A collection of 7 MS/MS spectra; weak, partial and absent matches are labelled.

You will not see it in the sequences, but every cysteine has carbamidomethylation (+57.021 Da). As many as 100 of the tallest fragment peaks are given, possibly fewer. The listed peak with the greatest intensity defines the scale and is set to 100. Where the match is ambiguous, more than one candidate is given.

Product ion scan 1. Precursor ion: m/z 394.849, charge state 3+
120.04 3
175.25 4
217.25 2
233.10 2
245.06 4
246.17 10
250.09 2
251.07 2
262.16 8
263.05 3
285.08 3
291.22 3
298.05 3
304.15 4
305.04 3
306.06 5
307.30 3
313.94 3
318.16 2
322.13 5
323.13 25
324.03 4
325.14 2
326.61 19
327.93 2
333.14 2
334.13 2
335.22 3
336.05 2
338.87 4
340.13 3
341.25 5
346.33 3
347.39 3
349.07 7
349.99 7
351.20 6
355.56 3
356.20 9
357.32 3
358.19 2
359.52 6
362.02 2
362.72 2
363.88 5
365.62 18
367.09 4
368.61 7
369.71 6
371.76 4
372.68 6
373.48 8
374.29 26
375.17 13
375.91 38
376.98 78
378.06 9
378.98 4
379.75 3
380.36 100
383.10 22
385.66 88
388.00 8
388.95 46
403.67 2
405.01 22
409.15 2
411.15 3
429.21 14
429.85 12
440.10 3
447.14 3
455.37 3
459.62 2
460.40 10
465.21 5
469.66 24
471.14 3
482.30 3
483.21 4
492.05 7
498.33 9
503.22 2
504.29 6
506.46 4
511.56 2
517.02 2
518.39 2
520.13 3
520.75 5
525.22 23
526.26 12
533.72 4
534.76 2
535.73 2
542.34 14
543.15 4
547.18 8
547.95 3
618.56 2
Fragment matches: y2 +AR 246.17, y3 +K 374.29, b2 +FR 304.15, b3 +Y[Phospho] 547.18, b5++ +TC 405.01, y3-H2O 356.20, precursor-H2O+++ 388.95, y3-H2O 13C 357.32
Assignment: FRY[Phospho]TCKAR at M+1 [less likely, 20%]; or LAFLS[Phospho]S[Phospho]KTR [less likely, 20%]; or LAFLS[Phospho]SKT[Phospho]R [less likely, 20%]; or LAFLSS[Phospho]KT[Phospho]R [less likely, 10%]

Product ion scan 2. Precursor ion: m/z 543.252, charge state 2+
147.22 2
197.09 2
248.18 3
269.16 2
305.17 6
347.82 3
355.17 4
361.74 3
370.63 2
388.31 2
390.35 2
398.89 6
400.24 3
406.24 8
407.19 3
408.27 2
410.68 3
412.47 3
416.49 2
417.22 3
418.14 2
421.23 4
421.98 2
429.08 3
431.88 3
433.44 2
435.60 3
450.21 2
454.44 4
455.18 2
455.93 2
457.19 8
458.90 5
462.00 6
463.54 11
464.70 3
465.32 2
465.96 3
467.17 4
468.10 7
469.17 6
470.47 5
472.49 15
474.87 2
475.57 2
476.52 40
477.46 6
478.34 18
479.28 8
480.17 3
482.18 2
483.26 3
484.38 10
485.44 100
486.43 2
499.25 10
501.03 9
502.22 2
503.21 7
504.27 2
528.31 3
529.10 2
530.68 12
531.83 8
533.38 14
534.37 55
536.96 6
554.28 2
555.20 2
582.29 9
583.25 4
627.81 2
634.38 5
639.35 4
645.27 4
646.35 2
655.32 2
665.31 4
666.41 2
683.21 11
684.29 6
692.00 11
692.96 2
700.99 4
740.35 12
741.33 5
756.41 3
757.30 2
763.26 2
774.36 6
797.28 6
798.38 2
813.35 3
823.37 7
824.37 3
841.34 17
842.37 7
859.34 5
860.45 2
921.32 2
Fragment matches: y1 +K 147.22, y2 +T 248.18, y3 +G 305.17, y4 +T 406.24, b4 400.24, y7-H3PO4 645.27, y8-H3PO4 774.36, b2-NH3 197.09, b6-H3PO4 582.29, b7-H3PO4 683.21, b7-H2O 763.26, b8-H3PO4 740.35, b9-H3PO4 841.34, b9-H2O 921.32, precursor-H2O++ 534.37, y4 13C 407.19, b6-H3PO4 13C 583.25, y7-H3PO4 13C 646.35, b7-H3PO4 13C 684.29, b8-H3PO4 13C 741.33, b9-H3PO4 13C 842.37
Assignment: GREGS[Phospho]LTGTK [more likely than not, 65%]; or GREGSLT[Phospho]GTK [less likely, 30%]
The site of the modification is ambiguous.
Taxon: Mus musculus

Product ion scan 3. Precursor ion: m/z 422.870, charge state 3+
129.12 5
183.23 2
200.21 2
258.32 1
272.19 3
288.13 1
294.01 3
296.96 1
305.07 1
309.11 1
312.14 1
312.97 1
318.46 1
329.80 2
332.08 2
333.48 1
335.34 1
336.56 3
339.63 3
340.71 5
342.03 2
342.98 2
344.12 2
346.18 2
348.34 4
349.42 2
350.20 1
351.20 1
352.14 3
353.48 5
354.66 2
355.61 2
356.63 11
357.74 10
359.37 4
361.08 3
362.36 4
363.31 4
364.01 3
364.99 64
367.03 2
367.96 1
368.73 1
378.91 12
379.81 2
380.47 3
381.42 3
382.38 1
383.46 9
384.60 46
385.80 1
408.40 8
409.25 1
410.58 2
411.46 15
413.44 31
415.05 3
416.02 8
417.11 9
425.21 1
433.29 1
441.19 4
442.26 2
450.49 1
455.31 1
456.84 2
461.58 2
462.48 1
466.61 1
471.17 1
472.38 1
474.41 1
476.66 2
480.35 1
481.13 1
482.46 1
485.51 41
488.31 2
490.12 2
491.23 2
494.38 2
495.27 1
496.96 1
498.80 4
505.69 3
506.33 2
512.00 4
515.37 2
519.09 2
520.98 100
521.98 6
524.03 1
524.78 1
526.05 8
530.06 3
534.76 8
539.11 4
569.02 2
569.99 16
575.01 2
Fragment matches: y2 +PR 272.19, y10+++ 356.63, y11++ +A 569.99, b5 539.11, y8-H2O++ 413.44, y10-H3PO4++ 485.51, y11-H3PO4++ 520.98, b5-H3PO4 441.19, y7++ or b11+++ 364.99, precursor-H2O+++ 417.11
Assignment: KAGS[Phospho]DAAASRPR [about even, 55%]; or KAGSDAAAS[Phospho]RPR [about even, 40%]
The site of the modification is ambiguous.
Taxon: Mus musculus

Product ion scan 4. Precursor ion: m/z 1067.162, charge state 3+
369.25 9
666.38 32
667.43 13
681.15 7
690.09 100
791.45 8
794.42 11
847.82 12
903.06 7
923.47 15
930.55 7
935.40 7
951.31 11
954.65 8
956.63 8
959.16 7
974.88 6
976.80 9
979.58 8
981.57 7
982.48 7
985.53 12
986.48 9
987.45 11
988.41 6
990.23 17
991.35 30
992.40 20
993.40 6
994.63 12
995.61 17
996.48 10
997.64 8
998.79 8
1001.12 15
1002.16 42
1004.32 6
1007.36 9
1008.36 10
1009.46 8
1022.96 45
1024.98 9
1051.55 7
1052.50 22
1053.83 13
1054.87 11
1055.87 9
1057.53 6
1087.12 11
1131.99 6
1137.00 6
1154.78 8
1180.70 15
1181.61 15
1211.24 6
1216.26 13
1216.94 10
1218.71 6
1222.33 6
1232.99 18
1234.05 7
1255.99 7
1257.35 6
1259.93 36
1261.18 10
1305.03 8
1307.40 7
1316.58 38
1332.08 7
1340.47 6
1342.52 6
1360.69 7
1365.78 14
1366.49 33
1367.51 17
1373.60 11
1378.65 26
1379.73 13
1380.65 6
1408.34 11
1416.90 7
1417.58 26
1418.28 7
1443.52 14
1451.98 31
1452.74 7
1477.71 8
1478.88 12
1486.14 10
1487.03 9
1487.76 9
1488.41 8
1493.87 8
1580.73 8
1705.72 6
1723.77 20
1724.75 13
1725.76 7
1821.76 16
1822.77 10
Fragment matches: y3 +PPR 369.25, y6 +PSL 666.38, y7 +K 794.42, y8 +E 923.47, y9 +E 1052.50, y12 +PTQ 1378.65, y12++ 690.09, y13 +D 1493.87, y14 +S 1580.73, y15++ +I 847.82, y20++ 1137.00, y22++ +AS 1216.26, y23++ +S 1259.93, y25++ +DL 1373.60, y26++ +S 1417.58, b17 1821.76, y12-H2O 1360.69, y27-H3PO4++ 1451.98, b10-H3PO4 930.55, b11-H3PO4 987.45, b17-H3PO4 1723.77, b22-H3PO4++ 1154.78, b23-H3PO4++ 1218.71, y10 or y21++ 1180.70, y6 13C 667.43, b11-H3PO4 13C 988.41, y12 13C 1379.73, b17-H3PO4 13C 1724.75, b17 13C 1822.77
Assignment: KAS[Phospho]SDLSASTGYEEISDPTQEEKPSLPPR [about even, 45%]; or KASS[Phospho]DLSASTGYEEISDPTQEEKPSLPPR [about even, 40%]; or KASSDLS[Phospho]ASTGYEEISDPTQEEKPSLPPR [less likely, 5%]
The site of the modification is ambiguous.
Taxon: Mus musculus

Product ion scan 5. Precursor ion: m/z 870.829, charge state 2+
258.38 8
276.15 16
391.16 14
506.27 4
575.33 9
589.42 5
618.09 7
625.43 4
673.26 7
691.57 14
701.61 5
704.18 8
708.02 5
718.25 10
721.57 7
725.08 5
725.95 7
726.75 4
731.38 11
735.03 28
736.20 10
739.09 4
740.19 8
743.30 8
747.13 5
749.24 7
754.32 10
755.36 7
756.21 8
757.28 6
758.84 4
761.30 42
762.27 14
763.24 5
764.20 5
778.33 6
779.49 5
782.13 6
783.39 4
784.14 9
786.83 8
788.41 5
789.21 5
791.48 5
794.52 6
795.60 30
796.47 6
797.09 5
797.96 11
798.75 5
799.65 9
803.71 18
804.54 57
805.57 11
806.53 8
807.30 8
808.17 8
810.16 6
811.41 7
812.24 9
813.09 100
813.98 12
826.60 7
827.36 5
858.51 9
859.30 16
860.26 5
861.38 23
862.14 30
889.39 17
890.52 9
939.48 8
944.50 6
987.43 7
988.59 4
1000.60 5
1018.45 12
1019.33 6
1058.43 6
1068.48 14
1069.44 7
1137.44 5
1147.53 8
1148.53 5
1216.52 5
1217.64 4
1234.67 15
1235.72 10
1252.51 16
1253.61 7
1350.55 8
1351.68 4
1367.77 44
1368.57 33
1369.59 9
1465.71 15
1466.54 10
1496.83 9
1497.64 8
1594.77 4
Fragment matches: y2 +EK 276.15, y4 +DD 506.27, y5 +S[Phospho] 673.26, y7 +GE 859.30, y8 +K 987.43, b7 754.32, b9 +KG 939.48, b10 +E 1068.48, b12 +S[Phospho]D 1350.55, b14++ +DE 797.96, y5-H3PO4 575.33, y6-H3PO4 704.18, y7-H3PO4 761.30, y8-H3PO4 889.39, y9-H3PO4 1018.45, y10-H3PO4 1147.53, y11-H3PO4 1234.67, y12-H2O++ 731.38, y13-H3PO4++ 735.03, y14-H3PO4++ 778.33, b11-H3PO4 1137.44, b12-H3PO4 1252.51, b4-H2O or y3 391.16, precursor-H2O++ 862.14, y7-H3PO4 13C 762.27, y7 13C 860.26, y8-H3PO4 13C 890.52, y8 13C 988.59, y9-H3PO4 13C 1019.33, b10 13C 1069.44, y10-H3PO4 13C 1148.53, y11-H3PO4 13C 1235.72, b12-H3PO4 13C 1253.61, b12 13C 1351.68
Assignment: SSSFSEEKGES[Phospho]DDEK [almost certain, 99%]
PTMs: phosphorylation on S11
Taxon: Mus musculus

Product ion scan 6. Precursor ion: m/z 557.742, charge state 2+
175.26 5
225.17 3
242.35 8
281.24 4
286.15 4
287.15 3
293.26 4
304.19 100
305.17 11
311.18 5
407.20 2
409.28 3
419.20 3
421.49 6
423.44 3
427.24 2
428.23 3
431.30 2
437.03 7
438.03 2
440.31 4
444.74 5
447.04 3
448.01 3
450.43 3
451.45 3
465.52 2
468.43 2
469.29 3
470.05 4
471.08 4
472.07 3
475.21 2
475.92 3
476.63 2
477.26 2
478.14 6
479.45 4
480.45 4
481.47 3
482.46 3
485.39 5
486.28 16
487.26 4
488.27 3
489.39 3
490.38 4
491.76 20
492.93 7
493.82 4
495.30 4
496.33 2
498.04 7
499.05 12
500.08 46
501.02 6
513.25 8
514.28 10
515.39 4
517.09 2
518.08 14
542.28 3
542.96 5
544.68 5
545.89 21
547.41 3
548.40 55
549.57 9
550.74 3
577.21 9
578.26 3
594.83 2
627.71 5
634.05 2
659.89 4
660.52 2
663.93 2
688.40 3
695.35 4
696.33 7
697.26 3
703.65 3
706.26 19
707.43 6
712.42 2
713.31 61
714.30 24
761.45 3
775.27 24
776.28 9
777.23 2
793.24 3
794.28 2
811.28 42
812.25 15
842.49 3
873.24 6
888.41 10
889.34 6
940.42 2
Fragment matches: y2 +ER 304.19, y3 +D 419.20, y5 +AS 577.21, y6 +E 706.26, y7 +S[Phospho] 873.24, b6 696.33, b7 +D 811.28, b8 +E 940.42, y2-H2O 286.15, y7-H3PO4 775.27, y8-H3PO4 888.41, b2-NH3 225.17, b3-H3PO4 311.18, b4-H3PO4 440.31, b7-H3PO4 713.31, b7-H2O 793.24, precursor-H2O++ 548.40, y5 13C 578.26, b6 13C 697.26, y6 13C 707.43, b7-H3PO4 13C 714.30, y7-H3PO4 13C 776.28, b7 13C 812.25, y8-H3PO4 13C 889.34
Assignment: KLS[Phospho]EASDER [almost certain, 99%]
PTMs: phosphorylation on S3
Taxon: Mus musculus

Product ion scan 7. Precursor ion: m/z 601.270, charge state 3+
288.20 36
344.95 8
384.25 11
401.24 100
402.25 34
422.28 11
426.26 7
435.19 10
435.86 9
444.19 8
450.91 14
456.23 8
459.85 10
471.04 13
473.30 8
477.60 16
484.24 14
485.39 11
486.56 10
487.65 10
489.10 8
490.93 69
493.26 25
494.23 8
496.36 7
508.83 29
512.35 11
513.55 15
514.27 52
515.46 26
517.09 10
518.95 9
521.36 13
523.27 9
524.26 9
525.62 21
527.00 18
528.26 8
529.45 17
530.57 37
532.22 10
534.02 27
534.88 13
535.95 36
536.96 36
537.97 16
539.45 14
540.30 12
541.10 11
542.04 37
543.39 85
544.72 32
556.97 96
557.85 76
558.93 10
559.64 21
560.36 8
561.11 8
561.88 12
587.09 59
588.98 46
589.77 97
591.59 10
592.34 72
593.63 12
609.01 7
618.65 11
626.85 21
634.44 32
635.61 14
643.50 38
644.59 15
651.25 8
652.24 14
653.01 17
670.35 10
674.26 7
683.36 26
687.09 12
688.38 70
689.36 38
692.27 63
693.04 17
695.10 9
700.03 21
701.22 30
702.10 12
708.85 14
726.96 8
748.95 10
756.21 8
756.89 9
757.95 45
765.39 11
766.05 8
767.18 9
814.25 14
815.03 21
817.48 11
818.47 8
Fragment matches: y2 +IR 288.20, y3 +I 401.24, y4 +I 514.27, y6 +SS 688.38, y7 +E 817.48, y8++ +T 459.85, y11++ +TS[Phospho]D 651.25, b9++ 493.26, b13++ 701.22, b14++ +I 757.95, y4-H2O 496.36, y12++ or b14-H3PO4++ 708.85, y3 13C 402.25, y6 13C 689.36
Assignment: DRGGDTS[Phospho]DTESSIIIR [about even, 40%]; or DRGGDT[Phospho]SDTESSIIIR [less likely, 30%]; or DRGGDTSDT[Phospho]ESSIIIR [less likely, 30%]
The site of the modification is ambiguous.
Taxon: Mus musculus

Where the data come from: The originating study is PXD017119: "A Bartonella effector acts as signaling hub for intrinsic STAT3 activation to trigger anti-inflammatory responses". Species of origin: Mus musculus. Mouse dendritic-like JAWS II cells were induced to express GFP-fused Bartonella henselae effector BepD constructs. Phosphoproteomics was used to identify signaling changes, including STAT3 stimulation. The experiment used LTQ Orbitrap Elite as its mass spectrometer. Fragment tolerance: 0.5 m/z.